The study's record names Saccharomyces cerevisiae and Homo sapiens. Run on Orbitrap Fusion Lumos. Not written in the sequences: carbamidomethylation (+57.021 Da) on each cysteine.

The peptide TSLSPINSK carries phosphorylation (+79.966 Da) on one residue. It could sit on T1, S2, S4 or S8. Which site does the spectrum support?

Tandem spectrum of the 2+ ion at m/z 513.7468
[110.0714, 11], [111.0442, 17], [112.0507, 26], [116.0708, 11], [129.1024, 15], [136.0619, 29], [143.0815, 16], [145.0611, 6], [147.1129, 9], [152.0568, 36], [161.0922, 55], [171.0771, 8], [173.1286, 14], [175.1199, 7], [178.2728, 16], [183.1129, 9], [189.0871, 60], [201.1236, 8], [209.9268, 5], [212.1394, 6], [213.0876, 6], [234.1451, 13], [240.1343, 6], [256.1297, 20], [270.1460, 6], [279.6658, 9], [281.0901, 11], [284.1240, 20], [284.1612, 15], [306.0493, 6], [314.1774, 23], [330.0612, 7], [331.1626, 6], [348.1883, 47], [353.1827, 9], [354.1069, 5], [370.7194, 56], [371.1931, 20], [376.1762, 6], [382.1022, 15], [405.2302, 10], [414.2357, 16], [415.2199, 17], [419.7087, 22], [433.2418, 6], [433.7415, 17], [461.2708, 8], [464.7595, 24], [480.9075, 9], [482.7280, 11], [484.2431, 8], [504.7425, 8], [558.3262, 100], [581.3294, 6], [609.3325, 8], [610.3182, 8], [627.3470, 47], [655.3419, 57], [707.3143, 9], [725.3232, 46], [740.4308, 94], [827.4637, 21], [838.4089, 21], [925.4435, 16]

There is a fit between b2 at 189.0871, y7^2 at 419.7087 and y6 at 725.3232 and S4, and none between b2 at 189.0871, y7^2 at 419.7087 and y6 at 725.3232 and S2. Checked against b2 at 189.0871, y7^2 at 419.7087 and y6 at 725.3232: S4 fits, no fit for T1. The signal assigned to y2 at 234.1451, y3 at 348.1883 and y5 at 558.3262 is compatible with S4 and not with S8. The site is S4, that is, TSLS[Phospho]PINSK.

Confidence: near certain
Peak labels: 558.3262 y5, 740.4308 y7-H3PO4, 189.0871 b2, 370.7194 y7-H3PO4^2, 161.0922 a2, 627.3470 y6-H3PO4, 348.1883 y3, 725.3232 y6, 464.7595 prec-H3PO4^2, 314.1774 y6-H3PO4^2, 419.7087 y7^2, 838.4089 y7, 827.4637 y8-H3PO4, 371.1931 b4-H3PO4, 925.4435 y8, 414.2357 y8-H3PO4^2, 284.1612 b3-H2O, 129.1024 y1-H2O, 173.1286 internal SL-CO, 234.1451 y2, 281.0901 internal LS[Phospho], 147.1129 y1, 707.3143 y6-H2O, 183.1129 internal SL-H2O, 279.6658 y5^2, 171.0771 b2-H2O, 201.1236 internal SL, 461.2708 y4, 504.7425 prec-H2O^2, 581.3294 b6-H3PO4, 331.1626 y3-NH3